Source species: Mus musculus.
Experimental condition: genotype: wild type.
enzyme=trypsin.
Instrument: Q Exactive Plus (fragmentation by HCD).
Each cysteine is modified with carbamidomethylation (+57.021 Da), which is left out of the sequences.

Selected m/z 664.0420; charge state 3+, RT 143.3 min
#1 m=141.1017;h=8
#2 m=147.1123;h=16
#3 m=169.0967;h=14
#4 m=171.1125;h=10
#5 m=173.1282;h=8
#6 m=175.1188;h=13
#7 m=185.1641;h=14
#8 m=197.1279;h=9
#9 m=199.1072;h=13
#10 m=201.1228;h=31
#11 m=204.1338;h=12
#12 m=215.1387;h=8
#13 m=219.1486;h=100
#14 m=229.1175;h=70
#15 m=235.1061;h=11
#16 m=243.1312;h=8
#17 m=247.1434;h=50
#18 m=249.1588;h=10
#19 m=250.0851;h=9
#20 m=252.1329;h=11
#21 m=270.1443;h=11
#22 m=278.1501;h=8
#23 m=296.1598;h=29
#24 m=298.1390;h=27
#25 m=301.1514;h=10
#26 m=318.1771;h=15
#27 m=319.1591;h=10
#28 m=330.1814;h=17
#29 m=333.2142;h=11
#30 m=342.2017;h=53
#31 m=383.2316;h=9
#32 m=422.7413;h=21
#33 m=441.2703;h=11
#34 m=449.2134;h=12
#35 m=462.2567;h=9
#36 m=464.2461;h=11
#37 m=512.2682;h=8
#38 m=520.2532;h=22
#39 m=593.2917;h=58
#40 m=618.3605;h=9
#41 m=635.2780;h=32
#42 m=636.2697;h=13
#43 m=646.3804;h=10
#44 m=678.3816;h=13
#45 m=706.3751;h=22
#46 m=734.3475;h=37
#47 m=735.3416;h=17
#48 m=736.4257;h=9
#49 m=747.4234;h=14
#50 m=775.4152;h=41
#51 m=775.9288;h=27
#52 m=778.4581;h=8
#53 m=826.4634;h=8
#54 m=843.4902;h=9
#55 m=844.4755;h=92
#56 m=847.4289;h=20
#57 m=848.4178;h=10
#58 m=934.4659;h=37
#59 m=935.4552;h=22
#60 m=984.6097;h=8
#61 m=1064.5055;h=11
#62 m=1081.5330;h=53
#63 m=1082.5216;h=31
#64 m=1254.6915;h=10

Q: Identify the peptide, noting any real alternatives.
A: {"VELVPPTPAEIPTAIQ[Deamidated]SVK": "99%"}

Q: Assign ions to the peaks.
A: 147.1123 = y1, 333.2142 = y3, 462.2567 = y4, 646.3804 = y6, 747.4234 = y7, 844.4755 = y8, 422.7413 = y8^2+, 1254.6915 = y12, 229.1175 = b2, 342.2017 = b3, 441.2703 = b4, 736.4257 = b7, 826.4634 = y8-18, 201.1228 = a2, 252.1329 = internal TPA-18, 270.1443 = internal TPA, 278.1501 = internal PPT-18, 296.1598 = internal PPT, 298.1390 = internal PAE, 464.2461 = internal PPTPA, 512.2682 = internal PTAIQ[Deamidated], 593.2917 = internal PPTPAE

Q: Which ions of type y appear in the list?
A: y1, y3, y4, y6, y7, y8 and y12.